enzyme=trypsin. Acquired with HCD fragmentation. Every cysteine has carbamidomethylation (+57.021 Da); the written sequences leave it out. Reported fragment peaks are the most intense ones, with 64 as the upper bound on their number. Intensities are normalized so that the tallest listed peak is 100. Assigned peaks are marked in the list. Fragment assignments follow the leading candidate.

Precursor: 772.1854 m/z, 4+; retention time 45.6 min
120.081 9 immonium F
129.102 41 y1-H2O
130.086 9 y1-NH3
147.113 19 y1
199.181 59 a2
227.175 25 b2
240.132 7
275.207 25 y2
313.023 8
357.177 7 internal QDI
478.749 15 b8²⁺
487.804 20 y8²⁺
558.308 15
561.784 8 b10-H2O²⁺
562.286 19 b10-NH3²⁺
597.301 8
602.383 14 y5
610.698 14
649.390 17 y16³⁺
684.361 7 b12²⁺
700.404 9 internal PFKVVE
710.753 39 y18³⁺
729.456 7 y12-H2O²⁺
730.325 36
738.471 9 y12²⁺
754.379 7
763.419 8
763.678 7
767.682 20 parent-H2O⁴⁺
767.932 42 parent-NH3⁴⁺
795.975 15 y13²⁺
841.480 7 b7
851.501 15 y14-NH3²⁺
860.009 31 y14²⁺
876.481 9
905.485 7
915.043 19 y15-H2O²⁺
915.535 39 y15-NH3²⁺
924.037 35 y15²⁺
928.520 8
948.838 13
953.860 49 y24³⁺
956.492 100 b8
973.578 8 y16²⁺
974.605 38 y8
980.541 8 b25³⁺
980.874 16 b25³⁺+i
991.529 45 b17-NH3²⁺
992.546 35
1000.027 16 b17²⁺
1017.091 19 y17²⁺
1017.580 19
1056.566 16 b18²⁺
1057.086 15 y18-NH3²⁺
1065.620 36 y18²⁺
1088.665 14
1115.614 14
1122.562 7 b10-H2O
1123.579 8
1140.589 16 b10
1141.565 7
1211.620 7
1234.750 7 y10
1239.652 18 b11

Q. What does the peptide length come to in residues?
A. It has 26 residues.

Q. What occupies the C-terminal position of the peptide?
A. K, that is, lysine.

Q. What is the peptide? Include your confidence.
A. LIGRTWNDPSVQQDIKFLPFKVVEKK [99%]

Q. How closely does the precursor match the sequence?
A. The m/z should be 772.1854 in theory, so the error is 0.0 ppm.

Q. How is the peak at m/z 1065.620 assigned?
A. The ion y18²⁺ accounts for m/z 1065.620: the last 18 residues (PSVQQDIKFLPFKVVEKK), charge 2+.

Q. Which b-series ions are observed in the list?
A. b2, b7, b8, b10, b11, b12, b17, b18 and b25.